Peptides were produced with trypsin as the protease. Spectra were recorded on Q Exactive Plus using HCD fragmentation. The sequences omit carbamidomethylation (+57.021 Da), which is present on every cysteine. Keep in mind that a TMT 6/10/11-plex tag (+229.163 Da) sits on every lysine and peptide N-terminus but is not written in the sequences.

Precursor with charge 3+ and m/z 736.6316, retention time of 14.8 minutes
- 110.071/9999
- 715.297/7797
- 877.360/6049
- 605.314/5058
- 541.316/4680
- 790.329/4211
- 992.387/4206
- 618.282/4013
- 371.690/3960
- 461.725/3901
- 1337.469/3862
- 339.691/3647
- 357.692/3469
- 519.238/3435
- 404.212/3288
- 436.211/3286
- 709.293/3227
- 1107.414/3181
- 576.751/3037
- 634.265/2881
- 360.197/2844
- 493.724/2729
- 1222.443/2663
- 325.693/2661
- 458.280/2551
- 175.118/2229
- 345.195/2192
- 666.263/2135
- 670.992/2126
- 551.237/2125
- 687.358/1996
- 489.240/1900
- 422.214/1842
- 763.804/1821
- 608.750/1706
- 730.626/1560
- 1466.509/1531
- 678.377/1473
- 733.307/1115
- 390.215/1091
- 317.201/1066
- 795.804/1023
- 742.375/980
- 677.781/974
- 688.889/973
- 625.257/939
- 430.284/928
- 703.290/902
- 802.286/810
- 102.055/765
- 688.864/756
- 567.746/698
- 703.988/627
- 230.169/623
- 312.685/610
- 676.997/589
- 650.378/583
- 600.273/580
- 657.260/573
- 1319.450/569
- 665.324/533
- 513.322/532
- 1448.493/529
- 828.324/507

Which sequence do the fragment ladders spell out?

The neutral mass is 2206.873 Da for the 3+ precursor at m/z 736.6316.

y ladder (C-terminus first), start = water + proton (19.018):
y1 175.118: +156.100 = R
y3 360.197: +185.079 = a gap that may be A + N, or G + Q (this step gives no order)
y4 489.240: +129.043 = E
y5 618.282: +129.042 = E
y6 733.307: +115.025 = D
y7 790.329: +57.022 = G
y8 877.360: +87.031 = S
y9 992.387: +115.027 = D
y10 1107.414: +115.027 = D
y11 1222.443: +115.029 = D
y12 1337.469: +115.026 = D
y13 1466.509: +129.040 = E
Final y -> MH+: 741.37 = a gap, not read here

The b ions, taken from the N-terminus, build up from a proton (1.007):
b1 345.195: +344.188 = D with the terminal +229.16
b2 458.280: +113.085 = L/I
b3 605.314: +147.034 = M(+15.99)
b4 742.375: +137.061 = H

Result: DLM[Oxidation]HEDDDDSGDEE[185.079 Da]R, incomplete where a mass is shown. L is written for L/I.

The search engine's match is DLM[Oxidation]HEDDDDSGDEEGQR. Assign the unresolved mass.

The gap of 185.079 is GQ, calculated 185.080.
Its calculated mass is 2206.876 Da, and the precursor gives 2206.873.

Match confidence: 99%
Peak assignments: 110.071 immonium H; 715.297 y6-H2O; 877.360 y8; 605.314 b3; 541.316 b3-CH4SO; 790.329 y7; 992.387 y9; 618.282 y5; 371.690 b4++; 1337.469 y12; 436.211 b5++; 1107.414 y10; 360.197 y3; 493.724 b6++; 1222.443 y11; 458.280 b2; 175.118 y1; 345.195 b1; 666.263 b9++; 551.237 b7++; 489.240 y4; 608.750 b8++; 730.626 precursor-H2O+++; 1466.509 y13; 678.377 b4-CH4SO; 733.307 y6; 317.201 a1; 795.804 b12++; 742.375 b4; 430.284 a2; 802.286 y14++; 102.055 immonium E; 230.169 intact tag; 600.273 y5-H2O; 657.260 b9-H2O++; 1319.450 y12-H2O; 1448.493 y13-H2O